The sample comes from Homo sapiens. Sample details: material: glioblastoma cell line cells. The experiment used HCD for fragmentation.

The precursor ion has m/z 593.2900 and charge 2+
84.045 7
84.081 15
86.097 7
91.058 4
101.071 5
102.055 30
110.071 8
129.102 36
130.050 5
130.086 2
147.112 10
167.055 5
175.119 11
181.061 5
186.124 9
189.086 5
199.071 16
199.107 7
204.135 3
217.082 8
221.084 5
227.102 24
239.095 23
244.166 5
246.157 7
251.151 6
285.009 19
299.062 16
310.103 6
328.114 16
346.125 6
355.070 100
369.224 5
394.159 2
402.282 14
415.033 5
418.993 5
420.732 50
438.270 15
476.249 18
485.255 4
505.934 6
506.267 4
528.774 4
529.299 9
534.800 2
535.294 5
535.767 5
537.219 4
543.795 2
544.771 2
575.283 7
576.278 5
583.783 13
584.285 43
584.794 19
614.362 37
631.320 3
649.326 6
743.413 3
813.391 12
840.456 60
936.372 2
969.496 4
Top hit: ESEPEPDVRK (confidence 99%)
Mods: none; Molecular formula: C49H80N14O20; Calculated monoisotopic mass: 1184.5673 Da; Mass error: -1.6 ppm; Explained intensity: 52%; Bonds covered: 7 of 9; Source protein: A-kinase anchor protein 10, mitochondrial (AKAP10, O43572); Protein positions: 600-609; Organism: Homo sapiens; Precursor neutral mass: 1184.565 Da
Identified fragments: 84.045 -> immonium E-H2O, 84.081 -> immonium K-NH3, 102.055 -> a1+, 129.102 -> y1-H2O+, 130.086 -> y1-NH3+, 147.112 -> y1+, 189.086 -> a2+, 199.071 -> b2-H2O+, 199.107 -> int EP-CO, 217.082 -> b2+, 227.102 -> int EP, 328.114 -> b3-H2O+, 346.125 -> b3+, 402.282 -> y3+, 420.732 -> y7++, 476.249 -> y8-H2O++, 485.255 -> y8++, 528.774 -> y9++, 584.285 -> p-H2O++, 614.362 -> y5+, 743.413 -> y6+, 840.456 -> y7+, 969.496 -> y8+